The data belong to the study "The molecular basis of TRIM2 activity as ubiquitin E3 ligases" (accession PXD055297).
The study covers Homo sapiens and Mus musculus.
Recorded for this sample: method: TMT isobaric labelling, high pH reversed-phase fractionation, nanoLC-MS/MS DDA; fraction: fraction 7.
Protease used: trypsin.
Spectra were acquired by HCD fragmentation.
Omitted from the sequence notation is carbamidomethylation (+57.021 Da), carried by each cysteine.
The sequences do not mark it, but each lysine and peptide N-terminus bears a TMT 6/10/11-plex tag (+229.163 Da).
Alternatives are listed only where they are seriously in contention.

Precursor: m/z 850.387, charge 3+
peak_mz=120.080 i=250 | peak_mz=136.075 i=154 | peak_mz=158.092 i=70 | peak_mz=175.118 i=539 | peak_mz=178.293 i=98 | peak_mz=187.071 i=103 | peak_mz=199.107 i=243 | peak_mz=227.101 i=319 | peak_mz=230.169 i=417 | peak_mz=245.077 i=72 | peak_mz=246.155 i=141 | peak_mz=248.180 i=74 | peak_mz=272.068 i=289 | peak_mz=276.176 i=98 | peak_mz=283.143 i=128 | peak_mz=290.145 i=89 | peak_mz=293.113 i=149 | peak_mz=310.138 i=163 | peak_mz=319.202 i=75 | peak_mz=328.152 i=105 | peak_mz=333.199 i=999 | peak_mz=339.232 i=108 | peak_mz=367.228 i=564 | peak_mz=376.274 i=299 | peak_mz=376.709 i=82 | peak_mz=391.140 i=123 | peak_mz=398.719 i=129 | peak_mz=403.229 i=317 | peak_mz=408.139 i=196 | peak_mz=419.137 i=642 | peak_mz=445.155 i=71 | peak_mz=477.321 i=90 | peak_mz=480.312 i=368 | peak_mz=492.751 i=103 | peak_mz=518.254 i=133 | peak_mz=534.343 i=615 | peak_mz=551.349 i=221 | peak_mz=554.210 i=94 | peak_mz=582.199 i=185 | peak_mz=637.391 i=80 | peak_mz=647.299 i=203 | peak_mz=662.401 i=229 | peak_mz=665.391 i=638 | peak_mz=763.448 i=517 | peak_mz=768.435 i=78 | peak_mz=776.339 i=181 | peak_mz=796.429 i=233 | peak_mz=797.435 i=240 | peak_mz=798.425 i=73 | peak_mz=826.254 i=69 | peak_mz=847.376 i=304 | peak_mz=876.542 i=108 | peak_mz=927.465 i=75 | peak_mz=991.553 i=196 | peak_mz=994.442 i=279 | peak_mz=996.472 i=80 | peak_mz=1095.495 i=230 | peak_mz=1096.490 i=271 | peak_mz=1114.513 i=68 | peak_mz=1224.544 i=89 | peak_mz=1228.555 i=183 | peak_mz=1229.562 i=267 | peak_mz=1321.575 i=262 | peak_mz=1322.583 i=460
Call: HLANMMGEDPETFAEEDIDR
Certainty: 0.99
Other candidates: none in contention
Modified residues: only the fixed ones
Molecular formula: C104[13C]4H166N27[15N]O39S2
Calculated mass: 2548.1413 Da
Matched intensity: 61%
From protein: Small ribosomal subunit protein uS9m (Mrps9, Q9D7N3)
Protein's organism: Mus musculus
Stretches of unproven order: E8-D9
Interpreted peaks:
  120.08 Imm-F
  158.09 y1-NH3
  175.12 y1
  187.07 internal GE
  199.11 internal PE-CO
  227.10 internal PE
  230.17 whole tag
  245.08 internal ED
  276.18 b3++
  290.15 y2
  333.20 b4++
  339.23 a1
  367.23 b1
  398.72 b5++
  403.23 y3
  445.16 internal AEED
  480.31 b2
  492.75 b7++
  518.25 y4
  551.35 b3
  647.30 y5
  665.39 b4
  768.44 a5
  776.34 y6
  796.43 b5
  797.44 b5 isotope
  847.38 y7
  927.47 b6
  994.44 y8
  1095.50 y9
  1096.49 y9 isotope
  1224.54 y10
  1228.56 b9
  1229.56 b9 isotope
  1321.58 y11